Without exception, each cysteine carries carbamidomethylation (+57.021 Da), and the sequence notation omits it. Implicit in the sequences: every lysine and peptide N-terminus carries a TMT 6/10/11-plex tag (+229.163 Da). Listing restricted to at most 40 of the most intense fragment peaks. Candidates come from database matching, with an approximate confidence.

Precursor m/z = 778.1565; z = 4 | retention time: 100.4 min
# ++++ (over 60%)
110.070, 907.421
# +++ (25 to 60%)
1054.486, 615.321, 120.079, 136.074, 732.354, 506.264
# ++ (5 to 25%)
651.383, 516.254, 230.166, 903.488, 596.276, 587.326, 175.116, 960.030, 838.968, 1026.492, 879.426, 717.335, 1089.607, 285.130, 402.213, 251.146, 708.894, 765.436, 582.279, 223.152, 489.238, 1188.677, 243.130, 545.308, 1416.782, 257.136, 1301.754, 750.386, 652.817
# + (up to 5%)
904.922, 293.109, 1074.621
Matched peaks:
175.116 → y1 +R
506.264 → y4 +PAY
732.354 → y6 +PE
1089.607 → y7 +K
545.308 → y7(2+)
1188.677 → y8 +V
1301.754 → y9 +L
651.383 → y9(2+)
1416.782 → y10 +D
708.894 → y10(2+)
765.436 → y11(2+) +L
838.968 → y12(2+) +F
903.488 → y13(2+) +E
960.030 → y14(2+) +L
402.213 → b2 +GD
516.254 → b3 +N
615.321 → b4 +V
907.421 → b6 +YE
1054.486 → b7 +F
596.276 → b8(2+) +H
652.817 → b9(2+) +L
717.335 → b10(2+) +E
904.922 → b13(2+) +FLD
489.238 → y4-NH3
587.326 → a4
879.426 → a6
1026.492 → a7
223.152 → int(HL-CO)
243.130 → int(LE)
251.146 → int(HL)
257.136 → int(FH-CO)
285.130 → int(FH)
293.109 → int(YE)
110.070 → immonium H
120.079 → immonium F
136.074 → immonium Y
230.166 → cleaved tag
What it could be:
1. GDNVYEFHLEFLDLVKPEPAYR - 0.99
Molecular formula: C140[13C]8H219N31[15N]2O40
Monoisotopic mass: 3108.6326 Da
Precursor mass error: -11.5 ppm
Bonds covered: 16 of 21
Measured neutral mass: 3108.597 Da
Stretches of unproven order: G1-D2, Y5-E6, P17-E18, P19-Y21

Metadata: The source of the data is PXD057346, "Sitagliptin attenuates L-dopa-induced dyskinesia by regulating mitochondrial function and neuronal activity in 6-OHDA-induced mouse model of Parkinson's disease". The sample analysed here came from Mus musculus. Conditions of this sample: run type: fraction series; material: striatum; mixed conditions: vehicle + L-dopa and sitagliptin + L-dopa; fraction: fraction 09. The digesting enzyme was trypsin. For these measurements the instrument was Orbitrap Exploris 240 and fragmentation was done by HCD.